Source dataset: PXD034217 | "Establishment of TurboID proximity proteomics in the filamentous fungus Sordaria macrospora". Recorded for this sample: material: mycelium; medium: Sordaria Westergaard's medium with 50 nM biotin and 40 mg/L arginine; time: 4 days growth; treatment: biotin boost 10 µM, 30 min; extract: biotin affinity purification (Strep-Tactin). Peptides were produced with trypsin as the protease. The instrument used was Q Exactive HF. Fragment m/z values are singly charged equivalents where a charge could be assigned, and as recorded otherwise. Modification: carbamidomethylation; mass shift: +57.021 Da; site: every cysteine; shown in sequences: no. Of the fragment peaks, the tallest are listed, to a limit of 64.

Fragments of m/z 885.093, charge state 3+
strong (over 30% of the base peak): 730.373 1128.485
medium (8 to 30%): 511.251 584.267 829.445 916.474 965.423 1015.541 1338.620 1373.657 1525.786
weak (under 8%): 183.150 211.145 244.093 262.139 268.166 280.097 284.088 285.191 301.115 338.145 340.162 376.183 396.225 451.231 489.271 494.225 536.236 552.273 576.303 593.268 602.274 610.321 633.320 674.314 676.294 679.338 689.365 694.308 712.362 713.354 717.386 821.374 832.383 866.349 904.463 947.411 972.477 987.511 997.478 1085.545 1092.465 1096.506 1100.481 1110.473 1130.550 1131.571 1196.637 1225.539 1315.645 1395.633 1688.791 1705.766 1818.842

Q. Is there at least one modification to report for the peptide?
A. No, none to report.

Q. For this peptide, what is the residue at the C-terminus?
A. K, that is, lysine.

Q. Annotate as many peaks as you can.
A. 262.139 = y2 +DK, 376.183 = y3 +N, 489.271 = y4 +L, 576.303 = y5 +S, 633.320 = y6 +G, 730.373 = y7 +P, 829.445 = y8 +V, 916.474 = y9 +S, 1015.541 = y10 +V, 1315.645 = y13 +GQD, 1525.786 = y15 +PL, 536.236 = b4, 694.308 = b6 +GT, 866.349 = b8 +GD, 965.423 = b9 +V, 1128.485 = b10 +Y, 1225.539 = b11 +P, 1338.620 = b12 +L, 1395.633 = b13 +G, 712.362 = y7-H2O, 713.354 = y7-NH3, 676.294 = b6-H2O, 947.411 = b9-H2O, 1110.473 = b10-H2O, 183.150 = int(PL-CO), 211.145 = int(PL), 244.093 = int(QD), 268.166 = int(PLG), 301.115 = int(GQD), 396.225 = int(PLGQ), 511.251 = int(PLGQD), 584.267 = int(PGSLND), 610.321 = int(PLGQDV)

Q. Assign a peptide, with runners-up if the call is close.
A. KDYEGTGDVYPLGQDVSVPGSLNDK
Match probability: 99%

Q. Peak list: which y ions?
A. y2, y3, y4, y5, y6, y7, y8, y9, y10, y13 and y15.